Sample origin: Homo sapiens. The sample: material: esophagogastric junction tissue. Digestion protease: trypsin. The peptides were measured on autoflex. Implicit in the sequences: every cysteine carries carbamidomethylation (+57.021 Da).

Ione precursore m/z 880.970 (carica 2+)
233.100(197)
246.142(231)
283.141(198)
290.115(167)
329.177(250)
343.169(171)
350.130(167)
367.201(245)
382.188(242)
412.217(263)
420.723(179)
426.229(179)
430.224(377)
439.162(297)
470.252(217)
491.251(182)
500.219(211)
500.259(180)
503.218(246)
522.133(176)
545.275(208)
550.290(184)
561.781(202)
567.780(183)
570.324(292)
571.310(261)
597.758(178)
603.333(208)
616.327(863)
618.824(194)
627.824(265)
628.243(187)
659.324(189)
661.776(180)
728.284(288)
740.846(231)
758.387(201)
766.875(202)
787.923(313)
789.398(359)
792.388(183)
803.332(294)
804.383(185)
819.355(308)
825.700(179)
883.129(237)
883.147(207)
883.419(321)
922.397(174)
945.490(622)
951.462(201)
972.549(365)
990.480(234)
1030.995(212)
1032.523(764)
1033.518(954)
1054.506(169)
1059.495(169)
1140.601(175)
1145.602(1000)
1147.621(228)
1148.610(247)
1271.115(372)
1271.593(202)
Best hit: STLQSVISGVGELDLDK
Probability correct: 90%
Alternative assignments: none found
Modified residues: none
Theoretical neutral mass: 1759.9204 Da
Matched intensity: 34%
Backbone bonds with an ion: 6 of 16
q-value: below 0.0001
Source protein: Centrosomal protein of 41 kDa (CEP41, Q9BYV8)
Position in protein: 137-153
Organism: Homo sapiens
Order taken from the database: S1-Q4, S5-V6, G9-V10, G11-E12, L13-K17
Assigned peaks: [(603.333, "y5"), (789.398, "y7"), (945.490, "y9"), (1032.523, "y10"), (1145.602, "y11"), (430.224, "b4"), (616.327, "b6"), (972.549, "b10"), (412.217, "b4-H2O"), (1140.601, "b12-H2O"), (1033.518, "y10 isotope")]